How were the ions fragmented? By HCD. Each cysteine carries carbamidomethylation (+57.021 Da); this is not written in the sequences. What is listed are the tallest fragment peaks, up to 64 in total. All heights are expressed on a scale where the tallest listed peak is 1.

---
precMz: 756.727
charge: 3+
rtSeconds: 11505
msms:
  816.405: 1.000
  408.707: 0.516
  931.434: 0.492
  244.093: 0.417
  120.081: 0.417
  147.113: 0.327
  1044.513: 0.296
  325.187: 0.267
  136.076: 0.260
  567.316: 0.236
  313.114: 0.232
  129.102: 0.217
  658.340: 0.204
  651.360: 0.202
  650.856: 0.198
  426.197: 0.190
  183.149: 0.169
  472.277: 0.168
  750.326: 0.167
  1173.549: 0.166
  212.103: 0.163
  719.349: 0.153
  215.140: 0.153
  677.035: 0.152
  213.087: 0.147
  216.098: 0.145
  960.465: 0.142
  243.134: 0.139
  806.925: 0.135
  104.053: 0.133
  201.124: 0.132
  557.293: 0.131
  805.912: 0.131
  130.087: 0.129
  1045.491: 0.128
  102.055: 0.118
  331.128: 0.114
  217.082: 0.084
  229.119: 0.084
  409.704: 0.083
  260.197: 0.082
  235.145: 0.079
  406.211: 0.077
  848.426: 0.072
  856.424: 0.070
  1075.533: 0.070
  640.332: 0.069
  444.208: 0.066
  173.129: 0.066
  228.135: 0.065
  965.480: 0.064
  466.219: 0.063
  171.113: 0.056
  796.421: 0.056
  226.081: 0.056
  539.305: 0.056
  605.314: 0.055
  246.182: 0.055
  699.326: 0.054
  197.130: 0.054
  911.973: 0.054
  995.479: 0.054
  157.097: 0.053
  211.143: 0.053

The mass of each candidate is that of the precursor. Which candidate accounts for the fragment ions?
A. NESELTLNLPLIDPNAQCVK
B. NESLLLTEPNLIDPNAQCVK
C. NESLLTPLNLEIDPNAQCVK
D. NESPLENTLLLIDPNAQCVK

Final answer: C, NESLLTPLNLEIDPNAQCVK.

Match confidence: 99%
Fragment ions: y1 = 147.11, y2 = 246.18, y3 = 406.21, y5 = 605.31, y6 = 719.35, y7 = 816.41, y7++ = 408.71, y8 = 931.43, y8++ = 466.22, y9 = 1044.51, y10 = 1173.55, y14++ = 805.91, y15++ = 856.42, b2 = 244.09, b3 = 331.13, b4 = 444.21, b5 = 557.29, b6 = 658.34, y1-H2O = 129.10, y1-NH3 = 130.09, b2-H2O = 226.08, b3-H2O = 313.11, b4-H2O = 426.20, b6-H2O = 640.33, b9-NH3 = 965.48, a2 = 216.10, internal-SL-CO = 173.13, internal-PL-CO = 183.15, internal-LT-H2O = 197.13, internal-SL = 201.12, internal-PL = 211.14, internal-PN = 212.10, internal-DP = 213.09, internal-LT = 215.14, internal-ES = 217.08, internal-LN = 228.14, internal-ID = 229.12, internal-LE = 243.13, internal-PLN = 325.19, internal-PLNLE = 567.32, imm. E = 102.06